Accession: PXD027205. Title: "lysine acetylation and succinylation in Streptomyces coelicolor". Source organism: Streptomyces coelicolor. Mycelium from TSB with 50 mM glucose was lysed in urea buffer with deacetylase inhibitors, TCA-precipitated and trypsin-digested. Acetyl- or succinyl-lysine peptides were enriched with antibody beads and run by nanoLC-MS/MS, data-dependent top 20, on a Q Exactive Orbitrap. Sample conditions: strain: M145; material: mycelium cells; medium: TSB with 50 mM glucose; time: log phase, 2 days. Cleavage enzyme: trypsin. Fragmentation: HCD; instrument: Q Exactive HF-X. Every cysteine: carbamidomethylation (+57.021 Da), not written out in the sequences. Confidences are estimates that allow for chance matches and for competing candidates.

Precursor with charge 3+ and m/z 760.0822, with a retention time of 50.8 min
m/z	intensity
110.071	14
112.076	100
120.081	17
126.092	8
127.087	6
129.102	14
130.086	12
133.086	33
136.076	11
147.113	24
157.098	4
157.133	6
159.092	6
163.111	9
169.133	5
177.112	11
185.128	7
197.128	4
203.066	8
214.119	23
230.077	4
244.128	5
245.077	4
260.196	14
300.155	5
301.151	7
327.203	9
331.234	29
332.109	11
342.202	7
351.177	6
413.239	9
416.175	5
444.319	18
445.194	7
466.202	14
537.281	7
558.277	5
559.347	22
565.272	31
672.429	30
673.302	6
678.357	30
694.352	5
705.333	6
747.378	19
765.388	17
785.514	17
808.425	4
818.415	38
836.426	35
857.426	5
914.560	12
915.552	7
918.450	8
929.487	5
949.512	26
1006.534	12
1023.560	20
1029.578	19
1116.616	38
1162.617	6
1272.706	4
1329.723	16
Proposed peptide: AAAHDVLSALGK[Formyl]SDELLDIALK
Probability correct: 90%
PTMs: formylation on K12 | Calculated monoisotopic mass: 2277.2216 Da | Precursor mass error: +1.4 ppm | From protein: Citrate synthase (citA, Q9R339) | Location: 322-343 | Protein's organism: Streptomyces coelicolor | Observed mass: 2277.225 Da | Stretches of unproven order: none
Assignments: [(818.42, "b9-H2O"), (1116.62, "y10"), (836.43, "b9"), (565.27, "b6"), (678.36, "b7"), (672.43, "y6"), (331.23, "y3"), (949.51, "b10"), (147.11, "y1"), (214.12, "b3"), (559.35, "y5"), (1029.58, "y9"), (444.32, "y4"), (765.39, "b8"), (785.51, "y7"), (1329.72, "y12"), (260.20, "y2"), (110.07, "immonium H"), (466.20, "b5"), (129.10, "y1-H2O"), (130.09, "y1-NH3"), (914.56, "y8"), (1006.53, "b11"), (332.11, "internal-SDE"), (327.20, "internal-LGK[Formyl]"), (413.24, "internal-LDIA"), (203.07, "internal-SD"), (445.19, "internal-SDEL"), (301.15, "internal-GK[Formyl]S"), (342.20, "internal-LLD"), (185.13, "internal-AL"), (537.28, "a6"), (157.13, "internal-AL-CO"), (351.18, "b4"), (1162.62, "b12"), (300.16, "internal-DIA"), (244.13, "internal-K[Formyl]S"), (416.18, "internal-GK[Formyl]SD"), (245.08, "internal-DE"), (1272.71, "y11")]